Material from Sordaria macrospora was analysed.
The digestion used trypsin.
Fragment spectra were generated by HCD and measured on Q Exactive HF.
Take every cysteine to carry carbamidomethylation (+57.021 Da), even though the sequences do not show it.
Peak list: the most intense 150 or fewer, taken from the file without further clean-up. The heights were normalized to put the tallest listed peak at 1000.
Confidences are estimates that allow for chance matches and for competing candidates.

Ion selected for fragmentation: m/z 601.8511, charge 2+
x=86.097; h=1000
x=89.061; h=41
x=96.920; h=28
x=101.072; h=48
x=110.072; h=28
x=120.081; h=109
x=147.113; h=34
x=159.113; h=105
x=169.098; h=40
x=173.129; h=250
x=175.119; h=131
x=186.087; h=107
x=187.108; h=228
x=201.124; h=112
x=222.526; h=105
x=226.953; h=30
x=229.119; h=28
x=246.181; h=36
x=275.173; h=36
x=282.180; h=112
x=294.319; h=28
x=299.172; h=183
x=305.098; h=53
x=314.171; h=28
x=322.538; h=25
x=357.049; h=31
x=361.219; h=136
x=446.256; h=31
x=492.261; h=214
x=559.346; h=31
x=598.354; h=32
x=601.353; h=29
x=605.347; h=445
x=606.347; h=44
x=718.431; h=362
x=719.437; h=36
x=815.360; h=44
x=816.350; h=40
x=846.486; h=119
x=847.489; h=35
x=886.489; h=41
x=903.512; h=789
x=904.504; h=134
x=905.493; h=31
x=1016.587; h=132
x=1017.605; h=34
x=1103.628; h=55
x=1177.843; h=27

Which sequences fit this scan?
VSIGQIIMSVR
P(correct): 0.99

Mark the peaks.
86.097 (imm. L/I); 101.072 (imm. Q); 159.113 (a2+); 169.098 (b2-H2O+); 173.129 (internal-SI-CO); 175.119 (y1+); 186.087 (internal-GQ); 187.108 (b2+); 201.124 (internal-SI); 282.180 (b3-H2O+); 299.172 (internal-IGQ); 361.219 (y3+); 492.261 (y4+); 598.354 (b6+); 605.347 (y5+); 606.347 (y5+ iso1); 718.431 (y6+); 719.437 (y6+ iso1); 846.486 (y7+); 847.489 (y7+ iso1); 886.489 (y8-NH3+); 903.512 (y8+); 1016.587 (y9+); 1103.628 (y10+)

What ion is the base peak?
m/z 86.097 = imm. L/I; the immonium ion of leucine or isoleucine.

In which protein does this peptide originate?
Uncharacterized protein (SMACR_05514, A0A8S8ZXK1), residues 129 to 139.